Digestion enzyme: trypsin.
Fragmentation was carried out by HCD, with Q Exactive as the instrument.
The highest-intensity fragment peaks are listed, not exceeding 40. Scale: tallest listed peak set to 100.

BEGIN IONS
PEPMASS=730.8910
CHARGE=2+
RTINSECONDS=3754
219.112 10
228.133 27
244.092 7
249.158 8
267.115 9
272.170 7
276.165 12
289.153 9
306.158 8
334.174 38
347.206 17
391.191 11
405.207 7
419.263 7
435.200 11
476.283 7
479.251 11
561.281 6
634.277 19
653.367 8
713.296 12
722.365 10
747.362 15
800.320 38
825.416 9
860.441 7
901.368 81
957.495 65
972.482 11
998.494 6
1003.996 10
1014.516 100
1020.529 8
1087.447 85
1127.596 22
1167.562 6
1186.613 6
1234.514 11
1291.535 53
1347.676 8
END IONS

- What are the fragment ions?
  276.17 is y2 | 405.21 is y3 | 634.28 is y5 | 747.36 is y6 | 860.44 is y7 | 957.50 is y8 | 479.25 is y8 2+ | 1014.52 is y9 | 1127.60 is y10 | 1347.68 is y12 | 334.17 is b3

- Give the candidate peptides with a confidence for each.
  * IGYLGPLINDETR - near certain, 99%